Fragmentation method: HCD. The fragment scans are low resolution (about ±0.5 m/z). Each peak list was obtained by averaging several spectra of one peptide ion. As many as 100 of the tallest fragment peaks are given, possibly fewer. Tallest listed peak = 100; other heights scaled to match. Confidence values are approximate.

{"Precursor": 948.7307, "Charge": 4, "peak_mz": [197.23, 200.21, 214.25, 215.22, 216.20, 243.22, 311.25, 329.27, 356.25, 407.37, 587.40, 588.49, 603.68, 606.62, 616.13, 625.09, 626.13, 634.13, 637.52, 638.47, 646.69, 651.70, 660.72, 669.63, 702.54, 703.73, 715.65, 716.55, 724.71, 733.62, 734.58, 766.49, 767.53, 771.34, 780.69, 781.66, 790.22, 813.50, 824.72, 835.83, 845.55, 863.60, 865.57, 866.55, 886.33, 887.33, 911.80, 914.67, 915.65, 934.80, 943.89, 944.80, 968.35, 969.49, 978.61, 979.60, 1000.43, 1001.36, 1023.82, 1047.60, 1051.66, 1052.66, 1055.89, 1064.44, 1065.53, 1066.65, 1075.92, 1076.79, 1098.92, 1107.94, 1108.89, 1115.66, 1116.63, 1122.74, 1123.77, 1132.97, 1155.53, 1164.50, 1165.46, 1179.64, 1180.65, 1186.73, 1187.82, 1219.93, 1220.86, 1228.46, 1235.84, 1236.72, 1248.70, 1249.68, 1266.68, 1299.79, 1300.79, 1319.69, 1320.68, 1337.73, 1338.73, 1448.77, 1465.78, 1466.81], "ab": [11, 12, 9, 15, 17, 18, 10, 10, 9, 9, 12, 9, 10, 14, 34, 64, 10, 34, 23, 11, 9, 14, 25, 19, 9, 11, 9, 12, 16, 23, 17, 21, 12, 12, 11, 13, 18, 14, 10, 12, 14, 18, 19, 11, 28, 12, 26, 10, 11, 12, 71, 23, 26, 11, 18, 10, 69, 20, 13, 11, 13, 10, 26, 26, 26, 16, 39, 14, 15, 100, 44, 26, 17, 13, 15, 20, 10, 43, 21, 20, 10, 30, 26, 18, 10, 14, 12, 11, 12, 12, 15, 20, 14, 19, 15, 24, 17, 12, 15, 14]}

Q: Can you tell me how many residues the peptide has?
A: The peptide has 33 residues.

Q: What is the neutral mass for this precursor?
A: 3790.894 Da, i.e. (m/z − 1.00728) × 4.

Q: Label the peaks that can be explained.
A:
- y3, 407.37
- y5, 637.52
- y6, 766.49
- y7, 865.57
- y8, 978.61
- y9, 1115.66
- y10, 1186.73
- y11, 1299.79
- y16++, 943.89
- y17++, 1000.43
- y18++, 1064.44
- y19++, 1107.94
- y20++, 1164.50
- y21++, 1228.46
- b2, 243.22
- b3, 356.25
- b7, 863.60
- b9, 1065.53
- b10, 1179.64
- b11, 1266.68
- b11++, 634.13
- b12, 1337.73
- b12++, 669.63
- b13, 1465.78
- b13++, 733.62
- b14++, 790.22
- b6-H2O, 716.55
- b7-H2O, 845.55
- b9-H2O, 1047.60
- b11-H2O, 1248.70
- b12-H2O, 1319.69
- b13-NH3, 1448.77
- a2, 215.22
- y5 isotope, 638.47
- y6 isotope, 767.53
- y7 isotope, 866.55
- y8 isotope, 979.60
- b9 isotope, 1066.65
- y9 isotope, 1116.63
- b10 isotope, 1180.65
- y10 isotope, 1187.82
- y11 isotope, 1300.79
- b12 isotope, 1338.73
- b13 isotope, 1466.81

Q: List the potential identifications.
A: ELLLHQESDNSAQLSQIDTEQLLAHLVETEM[Oxidation]IK (almost certain, 99%)

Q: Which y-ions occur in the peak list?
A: y3, y5, y6, y7, y8, y9, y10, y11, y16, y17, y18, y19, y20 and y21.

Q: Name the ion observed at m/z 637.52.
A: Ion: y5. m/z: 637.52. Corresponds to the last 5 residues (TEMIK), charge 1+.

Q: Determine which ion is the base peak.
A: You are looking at y19++ at m/z 1107.94, which corresponds to the last 19 residues (SQIDTEQLLAHLVETEMIK), charge 2+.

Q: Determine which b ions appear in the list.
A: b2, b3, b7, b9, b10, b11, b12, b13 and b14.